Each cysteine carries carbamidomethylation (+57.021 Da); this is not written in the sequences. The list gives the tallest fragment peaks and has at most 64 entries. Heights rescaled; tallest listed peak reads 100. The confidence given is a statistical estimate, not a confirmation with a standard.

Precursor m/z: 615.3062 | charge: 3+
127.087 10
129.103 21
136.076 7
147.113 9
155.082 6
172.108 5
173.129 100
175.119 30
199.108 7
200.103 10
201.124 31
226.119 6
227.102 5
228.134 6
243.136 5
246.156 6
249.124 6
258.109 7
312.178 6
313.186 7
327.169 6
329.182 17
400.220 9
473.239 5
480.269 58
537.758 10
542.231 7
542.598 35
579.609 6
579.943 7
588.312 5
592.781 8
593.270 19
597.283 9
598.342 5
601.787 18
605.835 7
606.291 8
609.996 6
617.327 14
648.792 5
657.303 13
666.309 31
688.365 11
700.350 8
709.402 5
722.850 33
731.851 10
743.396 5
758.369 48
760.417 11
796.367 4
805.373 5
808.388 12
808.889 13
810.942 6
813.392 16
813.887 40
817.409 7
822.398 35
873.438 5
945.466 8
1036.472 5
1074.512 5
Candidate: TVQALEQEQEAHPAHR
Estimated confidence: 0.99
Alternatives: nothing close
Calculated mass: 1842.8973 Da
Matched intensity: 69%
Cleavages seen: 13 of 15
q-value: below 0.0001
Neutral mass: 1842.897 Da
Matched peaks:
  173.129 a2
  480.269 y4
  758.369 y13^2+
  813.887 y14-NH3^2+
  822.398 y14^2+
  722.850 y12^2+
  201.124 b2
  666.309 y11^2+
  175.119 y1
  593.270 y10-NH3^2+
  601.787 y10^2+
  329.182 b3
  813.392 y14-H2O^2+
  617.327 y5
  657.303 y11-H2O^2+
  688.365 y6
  537.758 y9^2+
  200.103 internal-QA
  400.220 b4
  592.781 y10-H2O^2+
  945.466 y8
  817.409 y7
  313.186 internal-QAL
  258.109 internal-EQ
  312.178 y2
  228.134 internal-VQ
  172.108 internal-QA-CO
  473.239 y8^2+
  243.136 internal-LE
  1074.512 y9

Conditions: Protein digestion was performed with trypsin. Peptides were fragmented with HCD and the spectra were recorded on Q Exactive.